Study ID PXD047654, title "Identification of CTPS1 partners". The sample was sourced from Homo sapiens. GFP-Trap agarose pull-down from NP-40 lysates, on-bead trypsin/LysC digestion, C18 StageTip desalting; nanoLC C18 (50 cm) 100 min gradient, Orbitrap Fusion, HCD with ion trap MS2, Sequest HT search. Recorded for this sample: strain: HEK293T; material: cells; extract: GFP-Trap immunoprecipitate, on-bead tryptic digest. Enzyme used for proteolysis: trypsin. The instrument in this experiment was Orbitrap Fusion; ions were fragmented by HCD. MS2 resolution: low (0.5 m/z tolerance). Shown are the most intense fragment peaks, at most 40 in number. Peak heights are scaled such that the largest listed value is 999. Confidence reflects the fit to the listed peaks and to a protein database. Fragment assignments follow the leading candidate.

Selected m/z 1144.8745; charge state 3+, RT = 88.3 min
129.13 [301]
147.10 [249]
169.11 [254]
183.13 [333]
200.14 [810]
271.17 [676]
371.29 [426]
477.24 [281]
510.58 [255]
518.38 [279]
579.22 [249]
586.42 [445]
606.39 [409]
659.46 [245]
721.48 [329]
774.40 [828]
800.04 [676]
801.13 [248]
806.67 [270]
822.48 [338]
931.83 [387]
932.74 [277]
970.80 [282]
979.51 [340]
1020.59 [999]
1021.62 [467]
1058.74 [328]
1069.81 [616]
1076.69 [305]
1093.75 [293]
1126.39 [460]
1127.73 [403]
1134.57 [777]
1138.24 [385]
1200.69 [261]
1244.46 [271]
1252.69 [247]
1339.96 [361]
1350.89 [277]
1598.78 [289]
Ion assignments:
147.10 → y1
477.24 → y4
606.39 → y5
721.48 → y6
822.48 → y7
1020.59 → y9
1134.57 → y10
1598.78 → y14
800.04 → y14^2+
1339.96 → y23^2+
200.14 → b2
271.17 → b3
129.13 → y1-18
183.13 → b2-17
1021.62 → y9 iso1
Plausible peptides: {"AQALEELTGFRELFQTPC[Trioxidation]TDNPTTDEKTTK": "35%", "other": "65%"}
Measured neutral mass: 3431.602 Da